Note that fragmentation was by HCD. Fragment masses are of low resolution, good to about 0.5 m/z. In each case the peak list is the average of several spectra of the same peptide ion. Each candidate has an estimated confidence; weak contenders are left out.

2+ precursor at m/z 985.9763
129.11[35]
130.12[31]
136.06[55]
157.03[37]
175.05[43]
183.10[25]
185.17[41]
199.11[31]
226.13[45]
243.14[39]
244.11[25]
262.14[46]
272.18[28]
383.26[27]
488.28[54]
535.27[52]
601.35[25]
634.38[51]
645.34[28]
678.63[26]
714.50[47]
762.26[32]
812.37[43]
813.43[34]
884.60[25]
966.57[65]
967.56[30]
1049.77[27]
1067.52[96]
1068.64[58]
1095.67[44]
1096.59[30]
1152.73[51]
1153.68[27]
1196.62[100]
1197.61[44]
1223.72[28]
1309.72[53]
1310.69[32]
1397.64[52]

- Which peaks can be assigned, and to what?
  175.05,y1 +R
262.14,y2 +S
535.27,y5 +SGE
634.38,y6 +V
762.26,y7 +Q
966.57,y9 +GF
1067.52,y10 +T
1196.62,y11 +E
1309.72,y12 +L
185.17,b2 +AL
645.34,b6-NH3
157.03,a2 or y1-H2O
967.56,y9 iso1
1068.64,y10 iso1
1197.61,y11 iso1
1310.69,y12 iso1

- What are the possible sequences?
  ALENFSLETGFQVSGESR
Match confidence: confident